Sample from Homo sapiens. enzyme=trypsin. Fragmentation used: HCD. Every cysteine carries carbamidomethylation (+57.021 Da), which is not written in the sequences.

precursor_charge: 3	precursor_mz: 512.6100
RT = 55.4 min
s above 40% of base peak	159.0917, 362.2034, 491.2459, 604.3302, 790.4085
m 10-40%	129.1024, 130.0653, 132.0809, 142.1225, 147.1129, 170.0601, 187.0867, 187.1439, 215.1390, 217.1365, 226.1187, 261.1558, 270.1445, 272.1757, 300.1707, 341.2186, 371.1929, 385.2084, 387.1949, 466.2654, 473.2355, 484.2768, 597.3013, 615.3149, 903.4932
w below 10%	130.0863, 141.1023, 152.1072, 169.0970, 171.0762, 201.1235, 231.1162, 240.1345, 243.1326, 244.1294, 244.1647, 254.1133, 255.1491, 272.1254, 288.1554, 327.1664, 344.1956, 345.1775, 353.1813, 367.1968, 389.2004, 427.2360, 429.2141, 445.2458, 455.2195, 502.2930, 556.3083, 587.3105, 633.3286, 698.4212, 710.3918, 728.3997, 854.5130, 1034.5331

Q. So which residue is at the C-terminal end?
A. Lysine (K)

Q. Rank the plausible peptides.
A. LTSTVMLWLQ(+0.98)TNK [99%]

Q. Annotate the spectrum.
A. [(129.1024, "y1-H2O"), (130.0863, "y1-NH3"), (147.1129, "y1"), (159.0917, "W immonium"), (187.1439, "a2"), (201.1235, "int. TV"), (215.1390, "b2"), (231.1162, "int. VM"), (243.1326, "int. LQ(+0.98)"), (244.1294, "y2-NH3"), (261.1558, "y2"), (270.1445, "int. STV-H2O"), (272.1757, "int. LW-CO"), (288.1554, "int. STV"), (300.1707, "int. LW"), (344.1956, "y3-H2O"), (345.1775, "y3-NH3"), (362.2034, "y3"), (385.2084, "b4-H2O"), (387.1949, "y6-NH3^2"), (389.2004, "int. TSTV"), (429.2141, "int. WLQ(+0.98)"), (445.2458, "int. TVML"), (473.2355, "y4-H2O"), (484.2768, "b5-H2O"), (491.2459, "y4"), (604.3302, "y5"), (615.3149, "b6-H2O"), (633.3286, "b6"), (728.3997, "b7-H2O"), (790.4085, "y6"), (903.4932, "y7"), (1034.5331, "y8")]

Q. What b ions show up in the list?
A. b2 and b6.